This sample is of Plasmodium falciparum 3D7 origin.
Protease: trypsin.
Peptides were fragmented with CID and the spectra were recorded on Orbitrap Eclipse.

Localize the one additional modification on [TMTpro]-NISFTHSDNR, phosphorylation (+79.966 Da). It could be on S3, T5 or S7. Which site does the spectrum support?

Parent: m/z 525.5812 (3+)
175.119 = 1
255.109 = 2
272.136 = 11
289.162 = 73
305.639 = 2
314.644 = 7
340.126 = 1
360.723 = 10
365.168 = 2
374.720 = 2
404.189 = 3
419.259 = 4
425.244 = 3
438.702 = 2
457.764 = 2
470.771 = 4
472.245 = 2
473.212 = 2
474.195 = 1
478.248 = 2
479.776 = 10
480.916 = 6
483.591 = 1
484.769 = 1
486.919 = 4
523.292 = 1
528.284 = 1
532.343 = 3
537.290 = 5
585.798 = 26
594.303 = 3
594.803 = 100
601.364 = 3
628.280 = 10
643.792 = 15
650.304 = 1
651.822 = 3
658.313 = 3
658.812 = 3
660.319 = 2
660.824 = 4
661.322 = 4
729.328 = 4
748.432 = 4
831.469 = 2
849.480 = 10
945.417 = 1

A modification at S3 accounts for y6 2+ at 365.168, y7 2+ at 438.702 and y6 at 729.328, whereas one at T5 does not. The fragment evidence, y5 2+ at 314.644, y5 at 628.280 and y6 at 729.328, agrees with S3 but not with S7. [TMTpro]-NIS[Phospho]FTHSDNR, with S3 as the site.

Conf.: 99%
Peak annotations:
594.803	b8-H3PO4 2+
289.162	y2
643.792	b8 2+
272.136	y2-NH3
628.280	y5
849.480	b5-H3PO4
314.644	y5 2+
537.290	b7-H3PO4 2+
748.432	b4-H3PO4
729.328	y6
419.259	b1
404.189	y3
532.343	b2
651.822	b9-H3PO4 2+
601.364	b3-H3PO4
473.212	y4-H2O
365.168	y6 2+
305.639	y5-H2O 2+
438.702	y7 2+
340.126	int(HSD)
945.417	y8-H3PO4
175.119	y1
474.195	y4-NH3